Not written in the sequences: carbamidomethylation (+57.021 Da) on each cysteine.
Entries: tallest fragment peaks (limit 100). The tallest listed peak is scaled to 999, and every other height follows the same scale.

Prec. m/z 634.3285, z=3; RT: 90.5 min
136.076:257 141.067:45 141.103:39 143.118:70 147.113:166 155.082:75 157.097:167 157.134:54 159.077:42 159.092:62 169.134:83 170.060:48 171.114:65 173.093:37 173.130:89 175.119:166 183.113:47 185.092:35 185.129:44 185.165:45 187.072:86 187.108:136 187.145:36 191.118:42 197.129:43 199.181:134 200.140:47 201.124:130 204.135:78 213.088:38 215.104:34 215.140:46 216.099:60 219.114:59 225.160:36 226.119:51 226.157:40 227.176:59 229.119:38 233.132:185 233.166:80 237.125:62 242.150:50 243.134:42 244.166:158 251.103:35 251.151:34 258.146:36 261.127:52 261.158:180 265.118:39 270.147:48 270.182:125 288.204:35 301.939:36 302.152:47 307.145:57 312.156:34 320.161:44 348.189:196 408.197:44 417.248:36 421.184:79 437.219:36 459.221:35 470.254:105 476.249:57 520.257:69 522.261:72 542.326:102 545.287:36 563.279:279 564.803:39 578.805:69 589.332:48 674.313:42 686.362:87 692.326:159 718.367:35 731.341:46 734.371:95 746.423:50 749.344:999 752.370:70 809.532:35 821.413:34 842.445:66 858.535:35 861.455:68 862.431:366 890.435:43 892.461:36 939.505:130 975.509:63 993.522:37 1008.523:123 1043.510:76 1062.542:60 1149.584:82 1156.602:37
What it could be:
1) GVIFATYSSLIGESQSGGK - secure, 99%
Modified residues: none
Molecular formula: C84H133N21O29
Intensity explained: 58%
Backbone bonds with an ion: 16 of 18
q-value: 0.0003
Protein: Protein strawberry notch homolog 1 (SBNO1, A3KN83)
Residues: 395-413
Taxon: Homo sapiens
Explained peaks:
| m/z | ion |
|---|---|
| 147.113 | y1 |
| 204.135 | y2 |
| 261.158 | y3 |
| 348.189 | y4 |
| 476.249 | y5 |
| 563.279 | y6 |
| 692.326 | y7 |
| 749.344 | y8 |
| 862.431 | y9 |
| 975.509 | y10 |
| 1062.542 | y11 |
| 1149.584 | y12 |
| 157.097 | b2 |
| 270.182 | b3 |
| 417.248 | b4 |
| 589.332 | b6 |
| 187.108 | y2-NH3 |
| 459.221 | y5-NH3 |
| 674.313 | y7-H2O |
| 731.341 | y8-H2O |
| 821.413 | b8-H2O |
| 143.118 | int(IG-CO) |
| 155.082 | int(AT-H2O) |
| 159.077 | int(GE-CO) |
| 171.114 | int(IG) |
| 173.093 | int(AT) |
| 173.130 | int(SL-CO) |
| 183.113 | int(SL-H2O) |
| 187.072 | int(GE) |
| 191.118 | int(FA-CO) |
| 199.181 | int(LI-CO) |
| 201.124 | int(SL) |
| 216.099 | int(SQ) |
| 219.114 | int(FA) |
| 227.176 | int(LI) |
| 237.125 | int(TY-CO) |
| 251.103 | int(YS) |
| 265.118 | int(TY) |
| 302.152 | int(FAT-H2O) |
| 320.161 | int(FAT) |
| 136.076 | imm(Y) |

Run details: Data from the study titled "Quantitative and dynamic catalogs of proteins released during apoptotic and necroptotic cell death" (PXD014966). Sample origin: Homo sapiens. Sample details: time: 7 h; method: label-free. The protease used was trypsin. Fragmentation used: HCD.